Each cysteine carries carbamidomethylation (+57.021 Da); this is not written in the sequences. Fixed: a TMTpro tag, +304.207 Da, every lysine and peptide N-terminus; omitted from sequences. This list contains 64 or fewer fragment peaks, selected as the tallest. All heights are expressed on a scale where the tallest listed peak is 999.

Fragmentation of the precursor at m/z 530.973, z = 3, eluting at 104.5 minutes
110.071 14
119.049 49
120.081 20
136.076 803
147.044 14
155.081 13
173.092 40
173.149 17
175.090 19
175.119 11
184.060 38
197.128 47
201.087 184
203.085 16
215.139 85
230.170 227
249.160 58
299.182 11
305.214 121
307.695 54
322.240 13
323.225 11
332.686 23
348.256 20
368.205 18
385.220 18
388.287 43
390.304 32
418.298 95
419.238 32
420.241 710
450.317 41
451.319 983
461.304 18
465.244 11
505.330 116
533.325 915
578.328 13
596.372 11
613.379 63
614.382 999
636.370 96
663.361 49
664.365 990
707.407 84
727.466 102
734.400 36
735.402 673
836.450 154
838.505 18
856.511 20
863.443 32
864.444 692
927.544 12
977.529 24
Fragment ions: y1 +K at 451.319; y2 +Y at 614.382; y2++ at 307.695; y3 +I at 727.466; y4 +E at 856.511; y5 +A at 927.544; b1 +D at 420.241; b2 +I at 533.325; b3 +M at 664.365; b4 +A at 735.402; b5 +E at 864.444; b6 +I at 977.529; y2-H2O at 596.372; y2-NH3++ at 299.182; y4-H2O at 838.505; a2 at 505.330; a3 at 636.370; a4 at 707.407; a5 at 836.450; AE-CO internal at 173.092; MA-CO internal at 175.090; AE internal at 201.087; MA internal at 203.085; immonium Y at 136.076; cleaved tag at 305.214
Likeliest peptide: DIMAEIYK
Certainty: high
Runners-up: nothing close
Modifications: only the fixed ones
Elemental formula: C60[13C]14H121N11[15N]4O20S
Monoisotopic mass: 1589.8984 Da
Share of listed intensity explained: 87%
Cleavages seen: 7 of 7
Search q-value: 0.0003
Source protein: Cathepsin B (CTSB, P07858)
Position in protein: 238-245

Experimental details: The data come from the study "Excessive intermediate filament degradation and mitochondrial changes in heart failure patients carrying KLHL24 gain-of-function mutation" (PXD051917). The sample was prepared from Homo sapiens. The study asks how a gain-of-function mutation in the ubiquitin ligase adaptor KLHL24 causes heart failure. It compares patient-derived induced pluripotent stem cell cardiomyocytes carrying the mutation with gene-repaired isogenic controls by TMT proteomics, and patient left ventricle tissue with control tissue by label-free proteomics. Digestion was done with trypsin. Acquisition: HCD on Orbitrap Exploris 480.